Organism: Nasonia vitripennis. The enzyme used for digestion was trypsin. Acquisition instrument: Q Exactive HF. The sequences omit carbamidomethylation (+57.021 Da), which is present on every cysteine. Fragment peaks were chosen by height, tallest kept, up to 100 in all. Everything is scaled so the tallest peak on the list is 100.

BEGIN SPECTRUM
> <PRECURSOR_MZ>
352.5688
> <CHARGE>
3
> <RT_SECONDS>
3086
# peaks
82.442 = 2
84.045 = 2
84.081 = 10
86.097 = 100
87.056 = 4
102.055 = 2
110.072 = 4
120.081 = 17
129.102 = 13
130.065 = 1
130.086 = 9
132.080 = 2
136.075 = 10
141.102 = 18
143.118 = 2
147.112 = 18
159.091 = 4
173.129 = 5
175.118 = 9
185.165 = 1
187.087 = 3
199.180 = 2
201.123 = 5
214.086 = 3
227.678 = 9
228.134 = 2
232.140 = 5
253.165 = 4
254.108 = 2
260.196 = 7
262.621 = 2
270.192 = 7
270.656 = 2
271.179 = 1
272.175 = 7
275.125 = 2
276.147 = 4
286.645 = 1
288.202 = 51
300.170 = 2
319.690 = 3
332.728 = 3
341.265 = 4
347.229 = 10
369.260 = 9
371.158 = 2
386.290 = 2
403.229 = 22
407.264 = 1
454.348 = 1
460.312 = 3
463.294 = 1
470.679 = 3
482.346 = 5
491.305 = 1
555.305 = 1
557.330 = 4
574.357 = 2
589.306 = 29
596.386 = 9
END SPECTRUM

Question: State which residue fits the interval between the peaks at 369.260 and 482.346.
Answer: A gap of 113.086 fits leucine or isoleucine (L/I), residue mass 113.084.

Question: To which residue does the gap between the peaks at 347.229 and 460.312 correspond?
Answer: The observed gap, 113.083, agrees with the residue mass of leucine or isoleucine (L/I), 113.084.

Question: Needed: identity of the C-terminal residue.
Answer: K, lysine.

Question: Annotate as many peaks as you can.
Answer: 147.112: y1 +K | 260.196: y2 +L | 347.229: y3 +S | 460.312: y4 +L | 574.357: y5 +N | 270.192: b2 +LR | 369.260: b3 +V | 482.346: b4 +I | 596.386: b5 +N | 129.102: y1-H2O | 130.086: y1-NH3 | 557.330: y5-NH3 | 463.294: y8-NH3++ | 253.165: b2-NH3 | 341.265: a3 | 454.348: a4 | 173.129: internal LS-CO | 201.123: internal LS | 228.134: internal IN | 84.081: immonium K-NH3 | 86.097: immonium L/I | 87.056: immonium N

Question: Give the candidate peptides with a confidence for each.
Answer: LRVINLSLK
Certainty: 99%

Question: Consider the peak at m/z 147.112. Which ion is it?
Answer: m/z 147.112 is identified as y1, representing the last residue (K), charge 1+.

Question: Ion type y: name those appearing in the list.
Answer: y1, y2, y3, y4 and y5.

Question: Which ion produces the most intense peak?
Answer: m/z 86.097 is due to immonium L/I, that is, the immonium ion of leucine or isoleucine.